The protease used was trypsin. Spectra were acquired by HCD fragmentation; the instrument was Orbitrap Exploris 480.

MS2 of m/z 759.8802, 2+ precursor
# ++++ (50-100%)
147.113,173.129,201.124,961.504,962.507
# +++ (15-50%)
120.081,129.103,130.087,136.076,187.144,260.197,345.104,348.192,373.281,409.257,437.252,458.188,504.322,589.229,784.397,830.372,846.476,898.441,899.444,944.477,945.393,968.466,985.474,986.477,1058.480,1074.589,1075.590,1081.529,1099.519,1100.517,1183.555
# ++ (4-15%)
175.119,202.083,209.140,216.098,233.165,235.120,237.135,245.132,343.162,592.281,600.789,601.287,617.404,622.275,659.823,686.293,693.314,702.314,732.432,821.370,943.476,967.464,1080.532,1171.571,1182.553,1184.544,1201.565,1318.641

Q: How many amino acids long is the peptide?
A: 12 residues long.

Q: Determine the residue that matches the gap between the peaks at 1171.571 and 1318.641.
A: The interval measures 147.070 and matches phenylalanine (F), residue mass 147.068.

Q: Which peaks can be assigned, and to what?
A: 175.119 (y1) | 622.275 (y4) | 693.314 (y5) | 830.372 (y6) | 945.393 (y7) | 1058.480 (y8) | 1171.571 (y9) | 1318.641 (y10) | 659.823 (y10++) | 201.124 (b2) | 348.192 (b3) | 173.129 (a2) | 120.081 (immonium F)

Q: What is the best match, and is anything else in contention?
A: SIFLIDHAWTC[Carbamidomethyl]R
Estimated confidence: confident, 99%
Alternatives: none found

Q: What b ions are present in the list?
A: b2 and b3.

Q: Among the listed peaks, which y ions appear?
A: y1, y4, y5, y6, y7, y8, y9 and y10.

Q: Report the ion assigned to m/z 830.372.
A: m/z 830.372 represents y6, namely the last 6 residues (HAWTCR), charge 1+.

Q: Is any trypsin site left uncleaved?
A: None.